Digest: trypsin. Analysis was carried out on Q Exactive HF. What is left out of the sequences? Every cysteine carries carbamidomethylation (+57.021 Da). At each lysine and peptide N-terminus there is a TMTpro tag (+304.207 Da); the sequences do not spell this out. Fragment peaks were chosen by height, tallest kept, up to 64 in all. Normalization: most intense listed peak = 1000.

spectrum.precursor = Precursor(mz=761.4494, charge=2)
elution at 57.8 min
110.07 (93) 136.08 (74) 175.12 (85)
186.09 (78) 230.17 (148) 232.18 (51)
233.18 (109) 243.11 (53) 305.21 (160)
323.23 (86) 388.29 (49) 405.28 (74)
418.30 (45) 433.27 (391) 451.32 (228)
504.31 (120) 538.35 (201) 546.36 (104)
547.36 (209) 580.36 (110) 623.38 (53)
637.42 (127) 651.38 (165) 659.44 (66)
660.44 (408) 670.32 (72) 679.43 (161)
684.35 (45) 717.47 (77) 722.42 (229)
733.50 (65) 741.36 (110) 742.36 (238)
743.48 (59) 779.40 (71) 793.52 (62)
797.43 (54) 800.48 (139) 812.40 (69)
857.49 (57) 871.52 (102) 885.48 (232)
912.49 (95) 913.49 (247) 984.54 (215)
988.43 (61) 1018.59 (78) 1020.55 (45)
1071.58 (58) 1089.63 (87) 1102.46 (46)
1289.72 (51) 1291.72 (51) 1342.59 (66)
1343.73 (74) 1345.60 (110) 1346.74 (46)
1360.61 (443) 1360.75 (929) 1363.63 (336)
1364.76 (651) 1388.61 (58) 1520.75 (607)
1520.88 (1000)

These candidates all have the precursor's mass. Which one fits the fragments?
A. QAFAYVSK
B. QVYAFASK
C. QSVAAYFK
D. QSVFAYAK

The peptide is QAFAYVSK (A). Ion matches (b and y): 14 for A, 7 for B, 4 for C and 4 for D.

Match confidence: firm, 99%
Matched peaks: 136.08 -> Imm-Y; 305.21 -> cleaved tag; 405.28 -> a_1; 433.27 -> b_1; 451.32 -> y_1; 504.31 -> b_2; 538.35 -> y_2; 623.38 -> a_3; 637.42 -> y_3; 651.38 -> b_3; 722.42 -> b_4; 800.48 -> y_4; 857.49 -> a_5; 871.52 -> y_5; 885.48 -> b_5; 984.54 -> b_6; 1018.59 -> y_6; 1071.58 -> b_7; 1089.63 -> y_7